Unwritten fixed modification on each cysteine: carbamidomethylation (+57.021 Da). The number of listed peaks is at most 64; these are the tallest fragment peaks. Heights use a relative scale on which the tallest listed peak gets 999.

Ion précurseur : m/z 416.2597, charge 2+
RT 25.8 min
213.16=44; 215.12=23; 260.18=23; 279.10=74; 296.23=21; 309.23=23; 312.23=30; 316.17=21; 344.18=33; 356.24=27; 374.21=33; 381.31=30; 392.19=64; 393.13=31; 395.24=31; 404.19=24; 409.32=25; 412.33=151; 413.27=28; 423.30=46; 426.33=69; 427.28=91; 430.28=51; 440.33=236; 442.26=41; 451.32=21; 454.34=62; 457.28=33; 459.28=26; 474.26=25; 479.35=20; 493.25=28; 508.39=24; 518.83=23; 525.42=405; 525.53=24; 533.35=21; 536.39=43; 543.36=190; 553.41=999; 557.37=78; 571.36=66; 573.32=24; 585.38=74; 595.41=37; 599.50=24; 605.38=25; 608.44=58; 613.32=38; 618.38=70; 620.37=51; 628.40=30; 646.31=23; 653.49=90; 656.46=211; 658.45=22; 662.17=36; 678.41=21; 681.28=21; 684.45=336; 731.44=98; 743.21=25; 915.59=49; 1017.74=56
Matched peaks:
279.10,y2
392.19,y3
440.33,b4
553.41,b5
684.45,b6
423.30,b4-NH3
525.42,a5
656.46,a6
312.23,int. VVL
Suggested sequence: KVVLLME [moderate, 70%]

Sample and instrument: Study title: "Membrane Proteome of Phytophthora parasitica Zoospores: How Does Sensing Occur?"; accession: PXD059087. The origin of the sample is Phytophthora nicotianae. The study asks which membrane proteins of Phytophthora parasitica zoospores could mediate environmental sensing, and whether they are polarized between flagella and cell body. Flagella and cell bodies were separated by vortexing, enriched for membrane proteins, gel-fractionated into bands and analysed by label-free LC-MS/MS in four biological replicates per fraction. Conditions of this sample: material: zoospore flagella membrane fraction; time: zoospore stage; medium: V8 liquid medium, then 2% water agar for 7 days, zoospores released in water; extract: membrane-enriched (Mem-PER), SDS-PAGE gel band in-gel tryptic digest. Digestion enzyme: trypsin. Source instrument: timsTOF Pro.